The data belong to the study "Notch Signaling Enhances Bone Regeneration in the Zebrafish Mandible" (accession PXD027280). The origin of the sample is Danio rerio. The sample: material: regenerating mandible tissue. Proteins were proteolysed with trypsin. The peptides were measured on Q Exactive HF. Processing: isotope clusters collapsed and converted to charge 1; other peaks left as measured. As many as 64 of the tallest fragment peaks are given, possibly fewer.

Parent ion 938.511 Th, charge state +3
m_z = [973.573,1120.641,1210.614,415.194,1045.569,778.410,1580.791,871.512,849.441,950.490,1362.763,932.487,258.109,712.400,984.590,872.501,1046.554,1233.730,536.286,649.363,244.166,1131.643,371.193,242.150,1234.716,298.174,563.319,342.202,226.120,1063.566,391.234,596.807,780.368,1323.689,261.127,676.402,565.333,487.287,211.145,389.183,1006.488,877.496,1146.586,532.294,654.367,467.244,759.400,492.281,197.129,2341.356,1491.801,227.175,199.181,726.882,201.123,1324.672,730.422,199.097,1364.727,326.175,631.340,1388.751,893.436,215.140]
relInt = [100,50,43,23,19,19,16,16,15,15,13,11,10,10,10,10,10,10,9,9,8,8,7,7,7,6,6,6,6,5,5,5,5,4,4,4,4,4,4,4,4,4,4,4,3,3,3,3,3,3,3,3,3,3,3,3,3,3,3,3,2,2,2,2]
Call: ADVHLLEATLM[Oxidation]LQELFPSILATFPK
ID confidence: 99%
Modified residues: oxidation on M11 | Monoisotopic mass: 2812.5085 Da | Share of listed intensity explained: 72% | Bonds covered: 17 of 24 | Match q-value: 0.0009 | Observed mass: 2812.511 Da | Residues whose order the peaks leave open: A1-L5, P17-I19, P24-K25
Peak labels: 197.129 -> int(TL-H2O), 199.181 -> int(LL-CO), 201.123 -> int(SI), 215.140 -> int(TL), 227.175 -> int(LL), 242.150 -> int(LQ), 244.166 -> y2, 258.109 -> int(QE), 261.127 -> int(LM[Oxidation]), 298.174 -> int(PSI), 371.193 -> int(LQE), 389.183 -> int(M[Oxidation]LQ), 391.234 -> y3, 487.287 -> y9^2, 492.281 -> y4, 532.294 -> b10^2, 536.286 -> b5, 563.319 -> y5, 596.807 -> b11-H2O^2, 649.363 -> b6, 676.402 -> y6, 778.410 -> b7, 849.441 -> b8, 932.487 -> b9-H2O, 950.490 -> b9, 973.573 -> y9, 1045.569 -> b10-H2O, 1063.566 -> b10, 1120.641 -> y10, 1210.614 -> b11, 1233.730 -> y11, 1323.689 -> b12, 1362.763 -> y12, 1580.791 -> b14